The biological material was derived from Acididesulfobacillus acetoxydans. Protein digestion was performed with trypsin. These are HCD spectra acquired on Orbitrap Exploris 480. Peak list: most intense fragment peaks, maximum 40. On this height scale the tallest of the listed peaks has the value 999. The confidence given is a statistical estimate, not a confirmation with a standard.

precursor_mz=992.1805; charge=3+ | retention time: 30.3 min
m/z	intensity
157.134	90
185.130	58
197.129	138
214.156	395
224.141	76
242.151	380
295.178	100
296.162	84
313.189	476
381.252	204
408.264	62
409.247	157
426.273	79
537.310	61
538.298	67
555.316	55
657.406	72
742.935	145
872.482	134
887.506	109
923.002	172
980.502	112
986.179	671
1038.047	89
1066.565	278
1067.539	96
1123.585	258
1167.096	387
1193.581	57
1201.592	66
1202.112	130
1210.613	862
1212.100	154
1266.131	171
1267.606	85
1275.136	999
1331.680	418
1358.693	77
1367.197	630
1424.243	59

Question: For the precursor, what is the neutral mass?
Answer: M = (m/z − 1.00728) × 3 = 2973.520 Da.

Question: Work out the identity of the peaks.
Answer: [(657.41, "y5"), (887.51, "y7"), (742.94, "y12 2+"), (872.48, "y15 2+"), (923.00, "y16 2+"), (1038.05, "y18 2+"), (1066.57, "y19 2+"), (1123.59, "y20 2+"), (1167.10, "y21 2+"), (1210.61, "y22 2+"), (1275.14, "y23 2+"), (1331.68, "y24 2+"), (1367.20, "y25 2+"), (242.15, "b2"), (313.19, "b3"), (426.27, "b4"), (555.32, "b5"), (1201.59, "y22-H2O 2+"), (1202.11, "y22-NH3 2+"), (1266.13, "y23-H2O 2+"), (1358.69, "y25-NH3 2+"), (224.14, "b2-H2O"), (295.18, "b3-H2O"), (296.16, "b3-NH3"), (408.26, "b4-H2O"), (409.25, "b4-NH3"), (537.31, "b5-H2O"), (538.30, "b5-NH3"), (214.16, "a2"), (986.18, "precursor-H2O 3+"), (157.13, "internal-LA-CO"), (185.13, "internal-LA")]

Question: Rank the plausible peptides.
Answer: QLAIESSNGTETGSDRTQIVTELQQLR
Confidence: firm
Not ruled out: none in contention

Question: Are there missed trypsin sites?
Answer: Yes: after R16 (1 in all).

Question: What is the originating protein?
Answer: Flagellin (DEACI_2053, A0A8S0Y4S5), residues 94 to 120.

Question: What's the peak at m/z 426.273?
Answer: Peak m/z 426.273 -> b4: the first 4 residues (QLAI), charge 1+.

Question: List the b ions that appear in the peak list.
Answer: b2, b3, b4 and b5.